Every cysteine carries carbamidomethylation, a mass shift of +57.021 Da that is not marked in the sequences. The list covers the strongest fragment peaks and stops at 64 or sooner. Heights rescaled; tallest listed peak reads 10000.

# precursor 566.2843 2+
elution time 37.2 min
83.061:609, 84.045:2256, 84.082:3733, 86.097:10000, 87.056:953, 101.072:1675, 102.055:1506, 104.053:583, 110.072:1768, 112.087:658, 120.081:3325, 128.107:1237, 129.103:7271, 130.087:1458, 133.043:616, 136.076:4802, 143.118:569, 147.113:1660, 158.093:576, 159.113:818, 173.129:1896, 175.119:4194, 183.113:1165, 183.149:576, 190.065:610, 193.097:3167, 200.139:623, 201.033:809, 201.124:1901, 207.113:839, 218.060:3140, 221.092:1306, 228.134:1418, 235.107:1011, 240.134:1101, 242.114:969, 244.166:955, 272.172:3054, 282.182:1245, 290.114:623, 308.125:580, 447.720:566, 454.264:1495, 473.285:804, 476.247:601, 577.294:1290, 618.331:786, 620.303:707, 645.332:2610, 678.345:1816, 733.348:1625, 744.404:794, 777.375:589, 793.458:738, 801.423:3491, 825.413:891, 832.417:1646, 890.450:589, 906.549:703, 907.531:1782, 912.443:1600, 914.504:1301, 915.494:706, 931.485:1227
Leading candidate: GCLGVGDNALR (0.99)
Modified residues: only the fixed ones
Molecular formula: C45H78N16O16S
Precursor mass error: +3.4 ppm
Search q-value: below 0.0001
Residues whose order the peaks leave open: G1-C2, G6-D7, N8-L10
Fragment annotation:
- imm. L/I, 86.097
- imm. N, 87.056
- imm. R-NH3, 112.087
- imm. C(cam), 133.043
- y1-NH3, 158.093
- y1, 175.119
- a2, 190.065
- b2, 218.060
- y4, 473.285
- y6, 645.332
- y7, 744.404
- y8, 801.423
- y9, 914.504
Further peaks fit a co-eluting peptide: GYSFTTTAER, 2+, precursor 566.77. Ions: b2 221.092, b3 308.125, y4 476.247, y5 577.294, y6 678.345, y7 825.413, y8 912.443

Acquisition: The study's record names Homo sapiens and Mus musculus. The sample: strain: hiPSC-derived induced neurons; material: induced neurons; time: 3 weeks; extract: postsynaptic density fraction. Protease: trypsin. Mass spectrometer Q Exactive, fragmentation HCD.